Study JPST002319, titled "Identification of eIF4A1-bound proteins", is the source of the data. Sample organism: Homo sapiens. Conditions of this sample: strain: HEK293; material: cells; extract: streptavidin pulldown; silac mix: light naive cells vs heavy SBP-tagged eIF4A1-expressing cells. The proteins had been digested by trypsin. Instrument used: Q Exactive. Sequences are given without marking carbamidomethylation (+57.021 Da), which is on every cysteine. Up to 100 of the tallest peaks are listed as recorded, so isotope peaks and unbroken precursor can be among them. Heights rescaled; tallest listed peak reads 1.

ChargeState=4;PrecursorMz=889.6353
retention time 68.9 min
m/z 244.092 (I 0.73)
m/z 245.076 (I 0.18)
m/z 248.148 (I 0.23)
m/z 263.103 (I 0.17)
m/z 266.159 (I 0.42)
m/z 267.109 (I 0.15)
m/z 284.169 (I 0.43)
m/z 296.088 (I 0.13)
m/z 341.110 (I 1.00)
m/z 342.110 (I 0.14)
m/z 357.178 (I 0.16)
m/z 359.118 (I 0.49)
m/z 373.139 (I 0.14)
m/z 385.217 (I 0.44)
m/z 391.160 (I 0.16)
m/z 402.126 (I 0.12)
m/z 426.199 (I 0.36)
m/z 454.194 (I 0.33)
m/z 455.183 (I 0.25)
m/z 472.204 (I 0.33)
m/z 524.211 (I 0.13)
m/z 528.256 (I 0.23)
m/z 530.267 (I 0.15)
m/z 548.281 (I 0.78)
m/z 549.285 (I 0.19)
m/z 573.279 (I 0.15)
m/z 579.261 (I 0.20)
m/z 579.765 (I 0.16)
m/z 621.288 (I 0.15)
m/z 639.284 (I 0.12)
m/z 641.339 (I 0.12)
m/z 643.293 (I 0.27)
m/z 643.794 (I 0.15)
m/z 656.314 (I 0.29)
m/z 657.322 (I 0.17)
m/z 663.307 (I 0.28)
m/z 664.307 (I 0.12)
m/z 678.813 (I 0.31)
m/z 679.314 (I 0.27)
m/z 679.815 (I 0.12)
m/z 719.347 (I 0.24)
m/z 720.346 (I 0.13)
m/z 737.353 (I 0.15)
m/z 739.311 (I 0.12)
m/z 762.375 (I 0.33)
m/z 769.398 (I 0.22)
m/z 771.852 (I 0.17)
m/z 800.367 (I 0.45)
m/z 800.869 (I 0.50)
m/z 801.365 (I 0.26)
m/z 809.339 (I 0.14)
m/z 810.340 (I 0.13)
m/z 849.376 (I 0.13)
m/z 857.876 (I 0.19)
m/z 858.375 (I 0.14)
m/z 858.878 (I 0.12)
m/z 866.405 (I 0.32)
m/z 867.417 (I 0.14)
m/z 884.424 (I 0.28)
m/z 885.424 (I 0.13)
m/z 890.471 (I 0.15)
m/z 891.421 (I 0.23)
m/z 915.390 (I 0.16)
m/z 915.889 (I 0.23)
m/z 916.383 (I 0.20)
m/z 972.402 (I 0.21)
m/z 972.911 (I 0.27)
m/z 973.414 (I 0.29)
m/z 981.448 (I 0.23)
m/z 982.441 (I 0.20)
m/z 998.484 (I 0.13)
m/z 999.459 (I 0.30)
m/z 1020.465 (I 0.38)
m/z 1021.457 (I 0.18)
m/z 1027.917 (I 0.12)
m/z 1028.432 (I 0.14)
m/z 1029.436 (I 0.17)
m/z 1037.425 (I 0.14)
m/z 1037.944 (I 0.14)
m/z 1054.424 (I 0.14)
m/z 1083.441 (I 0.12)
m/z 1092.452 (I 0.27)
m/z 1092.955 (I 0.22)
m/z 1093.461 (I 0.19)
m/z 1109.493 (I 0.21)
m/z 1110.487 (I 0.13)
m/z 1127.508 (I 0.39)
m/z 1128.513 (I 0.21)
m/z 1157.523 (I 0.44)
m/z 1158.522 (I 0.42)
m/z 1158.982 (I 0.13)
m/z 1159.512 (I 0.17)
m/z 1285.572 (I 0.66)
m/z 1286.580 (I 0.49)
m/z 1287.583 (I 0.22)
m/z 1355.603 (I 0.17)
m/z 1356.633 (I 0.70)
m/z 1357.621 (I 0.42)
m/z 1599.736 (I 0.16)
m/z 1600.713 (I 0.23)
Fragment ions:
| m/z | ion |
|---|---|
| 284.169 | y2 |
| 385.217 | y3 |
| 548.281 | y4 |
| 663.307 | y5 |
| 762.375 | y6 |
| 891.421 | y7 |
| 1020.465 | y8 |
| 1157.523 | y9 |
| 579.261 | y9++ |
| 1285.572 | y11 |
| 643.293 | y11++ |
| 1356.633 | y12 |
| 678.813 | y12++ |
| 771.852 | y13++ |
| 1599.736 | y14 |
| 800.367 | y14++ |
| 857.876 | y15++ |
| 915.390 | y16++ |
| 972.402 | y17++ |
| 245.076 | b2 |
| 359.118 | b3 |
| 472.204 | b4 |
| 737.353 | b6 |
| 884.424 | b7 |
| 999.459 | b8 |
| 1127.508 | b9 |
| 1355.603 | b11 |
| 266.159 | y2-H2O |
| 530.267 | y4-H2O |
| 849.376 | y15-NH3++ |
| 1027.917 | y18-H2O++ |
| 1028.432 | y18-NH3++ |
| 1092.452 | y19-NH3++ |
| 341.110 | b3-H2O |
| 454.194 | b4-H2O |
| 455.183 | b4-NH3 |
| 719.347 | b6-H2O |
| 866.405 | b7-H2O |
| 981.448 | b8-H2O |
| 1109.493 | b9-H2O |
| 244.092 | int. DQ |
| 263.103 | int. FD |
| 267.109 | int. HE |
| 357.178 | int. DQL |
| 391.160 | int. FDQ |
| 402.126 | int. NDDG |
| 528.256 | int. K(+8.01)EFD |
| 342.110 | b3-H2O iso1 |
| 549.285 | y4 iso1 |
| 579.765 | y9++ iso1 |
| 643.794 | y11++ iso1 |
| 664.307 | y5 iso1 |
| 679.314 | y12++ iso1 |
| 679.815 | y12++ iso2 |
| 720.346 | b6-H2O iso1 |
| 800.869 | y14++ iso1 |
| 801.365 | y14++ iso2 |
| 858.375 | y15++ iso1 |
| 858.878 | y15++ iso2 |
| 885.424 | b7 iso1 |
| 915.889 | y16++ iso1 |
| 916.383 | y16++ iso2 |
| 972.911 | y17++ iso1 |
| 973.414 | y17++ iso2 |
| 1092.955 | y19-NH3++ iso1 |
| 1093.461 | y19-NH3++ iso2 |
| 1110.487 | b9-H2O iso1 |
| 1128.513 | b9 iso1 |
| 1158.522 | y9 iso1 |
| 1286.580 | y11 iso1 |
| 1287.583 | y11 iso2 |
First choice: EDNLK(+8.01)EFDQLDQENDDGWAGAHEEVDYTEK(+8.01)
Estimated confidence: very high
Modified residues: a heavy SILAC label on K5 and a heavy SILAC label on K30 | Calculated mass: 3554.5205 Da | Error: -2.4 ppm | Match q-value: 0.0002 | Order not fixed by the main ion series: E1-D2, K5-E6, L10-D11, Q12-E13, G20-A21, E29-K30